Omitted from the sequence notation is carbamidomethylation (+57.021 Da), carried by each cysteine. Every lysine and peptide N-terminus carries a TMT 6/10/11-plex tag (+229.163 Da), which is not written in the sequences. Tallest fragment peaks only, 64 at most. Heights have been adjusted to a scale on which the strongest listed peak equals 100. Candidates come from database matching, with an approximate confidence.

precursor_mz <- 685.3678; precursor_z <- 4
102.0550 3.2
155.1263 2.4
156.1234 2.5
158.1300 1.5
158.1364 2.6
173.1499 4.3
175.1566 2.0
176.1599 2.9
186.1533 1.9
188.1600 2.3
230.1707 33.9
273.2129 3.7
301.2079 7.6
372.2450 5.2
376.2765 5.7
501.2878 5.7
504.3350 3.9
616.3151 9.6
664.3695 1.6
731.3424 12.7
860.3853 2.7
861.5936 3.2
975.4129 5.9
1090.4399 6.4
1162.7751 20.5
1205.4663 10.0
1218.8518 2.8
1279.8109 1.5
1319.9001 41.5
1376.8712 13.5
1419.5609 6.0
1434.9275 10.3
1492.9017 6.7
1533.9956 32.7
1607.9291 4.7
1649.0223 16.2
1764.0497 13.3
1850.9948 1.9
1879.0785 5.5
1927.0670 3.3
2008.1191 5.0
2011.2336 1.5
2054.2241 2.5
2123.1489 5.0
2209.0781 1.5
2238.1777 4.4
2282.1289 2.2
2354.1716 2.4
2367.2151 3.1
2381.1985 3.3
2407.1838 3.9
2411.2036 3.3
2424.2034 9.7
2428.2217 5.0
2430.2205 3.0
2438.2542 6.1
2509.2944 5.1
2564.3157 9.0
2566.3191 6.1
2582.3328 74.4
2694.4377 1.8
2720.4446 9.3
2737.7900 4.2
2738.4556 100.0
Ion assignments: y(1) +K = 376.2765, y(2) +Q = 504.3350, y(3) +K = 861.5936, y(4) +K = 1218.8518, y(5) +T = 1319.9001, y(6) +D = 1434.9275, y(7) +V = 1533.9956, y(8) +D = 1649.0223, y(9) +D = 1764.0497, y(10) +D = 1879.0785, y(11) +E = 2008.1191, y(12) +D = 2123.1489, y(13) +D = 2238.1777, y(14) +E = 2367.2151, y(15) +A = 2438.2542, b(1) +A = 301.2079, b(2) +A = 372.2450, b(3) +E = 501.2878, b(4) +D = 616.3151, b(5) +D = 731.3424, b(6) +E = 860.3853, b(7) +D = 975.4129, b(8) +D = 1090.4399, b(9) +D = 1205.4663, b(11) +VD = 1419.5609, a(1) = 273.2129, parent = 2738.4556, imm. E = 102.0550, cleaved tag = 230.1707
Proposed sequence: AAEDDEDDDVDTKKQK, 99%
Modifications: only the fixed ones
Elemental formula: C104[13C]16H196N24[15N]4O43
Mass error: -0.3 ppm
Matched intensity: 62%
Backbone bonds with an ion: 15 of 15
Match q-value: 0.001
From protein: Prothymosin alpha (PTMA, P06454)
Location: 91-106
Precursor neutral mass: 2737.442 Da

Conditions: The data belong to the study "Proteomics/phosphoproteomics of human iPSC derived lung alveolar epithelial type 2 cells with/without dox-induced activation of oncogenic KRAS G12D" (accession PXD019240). Source species: Homo sapiens. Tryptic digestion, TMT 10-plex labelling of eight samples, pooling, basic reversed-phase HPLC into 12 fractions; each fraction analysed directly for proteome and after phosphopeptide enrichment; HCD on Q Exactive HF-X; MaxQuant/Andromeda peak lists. Conditions of this sample: strain: iPSC line with NKX2-1 GFP and SFTPC tdTomato reporters; material: iPSC-derived alveolar epithelial type 2 cells; genotype: doxycycline-inducible KRAS G12D in AAVS1; extract: whole proteome; tmt mix: doxycycline vs vehicle. Protease: trypsin. Data were collected on Q Exactive HF-X. Peaks come from MaxQuant's processed lists, in which most multiply charged fragments are given as 1+.